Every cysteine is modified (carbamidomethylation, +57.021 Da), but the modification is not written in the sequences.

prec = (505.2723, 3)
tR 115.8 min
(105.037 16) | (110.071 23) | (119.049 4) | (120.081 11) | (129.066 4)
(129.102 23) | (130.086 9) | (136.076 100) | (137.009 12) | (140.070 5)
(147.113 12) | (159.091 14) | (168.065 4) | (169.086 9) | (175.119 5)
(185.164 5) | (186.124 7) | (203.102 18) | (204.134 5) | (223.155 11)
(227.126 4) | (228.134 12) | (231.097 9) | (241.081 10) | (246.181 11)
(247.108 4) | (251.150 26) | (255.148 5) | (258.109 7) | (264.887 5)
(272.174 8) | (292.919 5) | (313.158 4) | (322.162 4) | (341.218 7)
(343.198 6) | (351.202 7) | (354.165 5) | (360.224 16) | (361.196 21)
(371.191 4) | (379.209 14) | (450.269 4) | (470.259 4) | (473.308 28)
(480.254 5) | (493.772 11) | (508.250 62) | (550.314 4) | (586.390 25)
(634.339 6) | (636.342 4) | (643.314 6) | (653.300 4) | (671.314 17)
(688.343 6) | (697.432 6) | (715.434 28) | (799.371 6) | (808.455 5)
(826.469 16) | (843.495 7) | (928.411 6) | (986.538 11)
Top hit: HLQEYQELLNVK (confidence 0.99)
Chemical formula: C68H108N18O21; Precursor error: +0.9 ppm; Matched intensity: 67%; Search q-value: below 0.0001; Source protein: Glial fibrillary acidic protein (GFAP, A0A1D5QDR4); Organism: Macaca mulatta; Measured neutral mass: 1512.795 Da; Order not shown by the fragments: H1-L2
Ions assigned: 136.08 [Imm-Y] | 508.25 [b4] | 473.31 [y4] | 715.43 [y6] | 251.15 [b2] | 586.39 [y5] | 129.10 [y1-H2O] | 110.07 [Imm-H] | 361.20 [b3-H2O] | 671.31 [b5] | 360.22 [y3] | 826.47 [y7-NH3] | 379.21 [b3] | 228.13 [int LN] | 147.11 [y1] | 246.18 [y2] | 223.16 [a2] | 130.09 [y1-NH3] | 258.11 [int QE] | 341.22 [int LLN] | 843.50 [y7] | 343.20 [y3-NH3] | 799.37 [b6] | 928.41 [b7] | 480.25 [a4] | 371.19 [int LQE] | 653.30 [b5-H2O] | 470.26 [int ELLN]

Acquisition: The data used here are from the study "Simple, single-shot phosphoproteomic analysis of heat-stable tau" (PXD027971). The study covers Macaca mulatta and Rattus norvegicus. Sample conditions: material: dorsolateral prefrontal cortex; time: 28.6 years of age; age group: aged; extract: heat-stable fraction, total lysate (unenriched). Enzyme used for proteolysis: trypsin. The experiment used Q Exactive as its mass spectrometer.